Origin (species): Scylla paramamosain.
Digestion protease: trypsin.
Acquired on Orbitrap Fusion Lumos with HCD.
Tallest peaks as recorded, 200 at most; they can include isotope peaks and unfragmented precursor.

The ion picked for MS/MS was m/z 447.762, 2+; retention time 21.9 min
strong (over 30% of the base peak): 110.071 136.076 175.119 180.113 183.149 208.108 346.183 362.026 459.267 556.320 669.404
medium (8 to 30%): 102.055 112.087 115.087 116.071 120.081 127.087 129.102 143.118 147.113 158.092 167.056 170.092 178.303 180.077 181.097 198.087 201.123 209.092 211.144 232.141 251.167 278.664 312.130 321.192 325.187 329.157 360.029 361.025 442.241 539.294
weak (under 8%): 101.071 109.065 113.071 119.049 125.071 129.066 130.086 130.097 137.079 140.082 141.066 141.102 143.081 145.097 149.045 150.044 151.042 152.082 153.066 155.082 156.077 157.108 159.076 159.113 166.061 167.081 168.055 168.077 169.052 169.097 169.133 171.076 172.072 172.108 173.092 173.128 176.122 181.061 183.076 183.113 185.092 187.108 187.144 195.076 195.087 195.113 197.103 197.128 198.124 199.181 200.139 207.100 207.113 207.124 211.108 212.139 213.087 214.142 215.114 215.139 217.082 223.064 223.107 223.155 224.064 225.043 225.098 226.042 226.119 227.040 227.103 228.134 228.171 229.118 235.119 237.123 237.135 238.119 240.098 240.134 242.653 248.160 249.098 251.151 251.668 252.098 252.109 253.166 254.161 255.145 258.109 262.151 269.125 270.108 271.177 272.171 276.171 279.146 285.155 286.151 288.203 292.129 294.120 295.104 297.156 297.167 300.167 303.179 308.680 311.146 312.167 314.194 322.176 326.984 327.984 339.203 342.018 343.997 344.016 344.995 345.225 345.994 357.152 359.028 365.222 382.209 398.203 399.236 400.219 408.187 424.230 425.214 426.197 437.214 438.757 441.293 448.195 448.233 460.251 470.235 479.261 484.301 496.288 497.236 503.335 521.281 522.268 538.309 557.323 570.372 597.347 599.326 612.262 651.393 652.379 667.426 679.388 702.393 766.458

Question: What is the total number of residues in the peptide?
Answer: Its length is 8 residues.

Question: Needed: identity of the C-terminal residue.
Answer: It is arginine (R).

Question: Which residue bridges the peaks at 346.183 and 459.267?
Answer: The residue matching the gap of 113.084 is leucine or isoleucine (L/I), residue mass 113.084.

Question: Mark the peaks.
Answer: 101.071 a1, 112.087 Imm-R-NH3, 157.108 y1-H2O, 158.092 y1-NH3, 172.072 internal-NG, 175.119 y1, 176.122 y1+i, 183.149 internal-PL-CO, 198.124 a2, 200.139 internal-LN-CO, 208.108 b2-H2O, 209.092 b2-NH3, 211.144 internal-PL, 215.114 y2-NH3, 226.119 b2, 228.134 internal-LN, 232.141 y2, 278.664 y5^2, 285.155 internal-LNG, 321.192 b3-H2O, 322.176 b3-NH3, 325.187 internal-PLN, 329.157 y3-NH3, 339.203 b3, 346.183 y3, 382.209 internal-PLNG, 438.757 p-H2O^2, 442.241 y4-NH3, 459.267 y4, 539.294 y5-NH3, 556.320 y5, 557.323 y5+i, 652.379 y6-NH3, 669.404 y6, 702.393 b7-H2O, 766.458 y7

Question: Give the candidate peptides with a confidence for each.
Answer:
1) QPLPLNGR (confidence 99%)